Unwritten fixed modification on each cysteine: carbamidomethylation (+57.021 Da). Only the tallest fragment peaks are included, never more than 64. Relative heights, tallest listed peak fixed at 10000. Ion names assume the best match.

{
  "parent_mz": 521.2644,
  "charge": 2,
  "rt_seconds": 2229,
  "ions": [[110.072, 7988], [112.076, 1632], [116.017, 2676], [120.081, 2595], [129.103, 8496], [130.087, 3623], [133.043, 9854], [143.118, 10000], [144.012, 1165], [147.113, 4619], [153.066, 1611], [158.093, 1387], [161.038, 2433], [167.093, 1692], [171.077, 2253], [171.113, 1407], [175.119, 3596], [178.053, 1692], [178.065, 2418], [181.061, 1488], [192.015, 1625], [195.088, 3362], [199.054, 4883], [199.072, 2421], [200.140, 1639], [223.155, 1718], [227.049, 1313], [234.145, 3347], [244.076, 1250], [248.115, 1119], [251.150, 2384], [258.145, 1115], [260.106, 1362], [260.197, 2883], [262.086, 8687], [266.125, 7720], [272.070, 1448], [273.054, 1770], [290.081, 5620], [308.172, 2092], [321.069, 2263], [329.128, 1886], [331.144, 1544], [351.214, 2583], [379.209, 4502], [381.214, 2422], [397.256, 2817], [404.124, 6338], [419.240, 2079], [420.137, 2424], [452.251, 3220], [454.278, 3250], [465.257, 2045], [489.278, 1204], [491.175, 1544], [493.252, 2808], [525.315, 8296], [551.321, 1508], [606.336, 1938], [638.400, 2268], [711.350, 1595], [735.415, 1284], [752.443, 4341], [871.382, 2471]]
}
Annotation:
147.11,y1 +K
260.20,y2 +L
397.26,y3 +H
454.28,y4 +G
525.32,y5 +A
638.40,y6 +I
752.44,y7 +N
290.08,b2 +CE
404.12,b3 +N
129.10,y1-H2O
130.09,y1-NH3
735.42,y7-NH3
272.07,b2-H2O
133.04,a1
262.09,a2
266.13,AGH internal
308.17,GHL internal
379.21,IAGH internal
110.07,imm H
Plausible peptides:
1. CENIAGHLK: 99%
Modified residues: only the fixed ones
Molecular formula: C43H72N14O14S
Mass error: +6.6 ppm
Neutral mass: 1040.514 Da
Order taken from the database: C1-E2

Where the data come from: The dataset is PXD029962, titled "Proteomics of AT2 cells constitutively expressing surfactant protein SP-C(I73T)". Taxon: Mus musculus. The sample: strain: C57BL/6J; material: isolated lung alveolar type 2 cells; genotype: wild type (WT/CreERT). Protein digestion was performed with trypsin. Spectra from Q Exactive HF, fragmentation method HCD.